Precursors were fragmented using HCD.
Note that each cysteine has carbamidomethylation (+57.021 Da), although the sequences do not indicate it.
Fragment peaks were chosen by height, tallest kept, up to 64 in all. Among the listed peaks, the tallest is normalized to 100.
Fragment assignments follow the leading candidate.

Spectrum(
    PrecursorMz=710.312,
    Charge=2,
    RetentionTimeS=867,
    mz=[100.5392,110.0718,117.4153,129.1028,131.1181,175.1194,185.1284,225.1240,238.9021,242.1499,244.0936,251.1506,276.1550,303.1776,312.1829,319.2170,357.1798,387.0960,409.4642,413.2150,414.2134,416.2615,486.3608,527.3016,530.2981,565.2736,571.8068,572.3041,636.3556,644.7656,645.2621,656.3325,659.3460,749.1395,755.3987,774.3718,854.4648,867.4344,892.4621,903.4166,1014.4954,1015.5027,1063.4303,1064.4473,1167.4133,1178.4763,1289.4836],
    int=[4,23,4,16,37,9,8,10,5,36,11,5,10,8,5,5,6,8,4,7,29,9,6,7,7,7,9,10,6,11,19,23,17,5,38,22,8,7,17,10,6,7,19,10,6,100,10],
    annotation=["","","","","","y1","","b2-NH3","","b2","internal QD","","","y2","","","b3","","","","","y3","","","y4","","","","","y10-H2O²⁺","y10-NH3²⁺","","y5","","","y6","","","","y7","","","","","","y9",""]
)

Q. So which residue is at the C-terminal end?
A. R = arginine.

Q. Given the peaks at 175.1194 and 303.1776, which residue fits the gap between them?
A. With a residue mass of 128.0586, glutamine (Q) matches the gap of 128.0582.

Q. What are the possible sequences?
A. IQDCEDENIQR
P(correct): 0.99

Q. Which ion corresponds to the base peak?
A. Ion: y9. m/z: 1178.4763. Corresponds to the last 9 residues (DCEDENIQR), charge 1+.

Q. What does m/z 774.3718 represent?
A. The peak at m/z 774.3718 is the ion y6, which here means the last 6 residues (DENIQR), charge 1+.

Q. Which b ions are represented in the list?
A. b2 and b3.